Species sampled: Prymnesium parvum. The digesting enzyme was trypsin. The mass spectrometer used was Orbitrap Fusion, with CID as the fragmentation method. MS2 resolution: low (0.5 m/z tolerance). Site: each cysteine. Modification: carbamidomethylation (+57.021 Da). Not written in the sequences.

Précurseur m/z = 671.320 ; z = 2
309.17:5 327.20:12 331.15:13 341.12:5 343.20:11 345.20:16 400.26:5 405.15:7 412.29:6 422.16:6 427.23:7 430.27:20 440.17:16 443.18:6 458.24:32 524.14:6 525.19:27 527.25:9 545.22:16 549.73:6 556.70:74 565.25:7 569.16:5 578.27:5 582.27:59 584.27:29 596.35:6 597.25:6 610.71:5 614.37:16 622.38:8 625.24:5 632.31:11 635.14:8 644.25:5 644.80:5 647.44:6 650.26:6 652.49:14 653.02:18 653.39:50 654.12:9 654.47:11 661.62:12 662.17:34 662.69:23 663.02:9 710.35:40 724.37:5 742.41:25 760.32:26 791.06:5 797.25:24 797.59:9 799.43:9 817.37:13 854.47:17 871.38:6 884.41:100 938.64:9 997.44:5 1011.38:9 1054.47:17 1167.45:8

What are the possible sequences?
SSLGISSGAGPSNAH 99%

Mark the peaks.
327.20 -> b4-H2O or y7++; 341.12 -> y3; 345.20 -> b4; 430.27 -> a5; 440.17 -> b5-H2O; 458.24 -> b5; 525.19 -> y5; 527.25 -> b6-H2O; 545.22 -> b6; 565.25 -> y6-NH3; 582.27 -> y6; 584.27 -> y13++; 614.37 -> b7-H2O; 632.31 -> b7; 653.39 -> y7; 662.17 -> precursor-H2O++; 710.35 -> y8; 742.41 -> b9-H2O; 760.32 -> b9; 797.25 -> y9; 799.43 -> b10-H2O; 817.37 -> b10; 884.41 -> y10; 997.44 -> y11; 1054.47 -> y12; 1167.45 -> y13

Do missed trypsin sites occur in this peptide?
Zero missed sites.

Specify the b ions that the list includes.
b4, b5, b6, b7, b9 and b10.

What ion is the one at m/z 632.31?
That's b7 at m/z 632.31, in other words the first 7 residues (SSLGISS), charge 1+.

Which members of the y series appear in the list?
y3, y5, y6, y7, y8, y9, y10, y11, y12 and y13.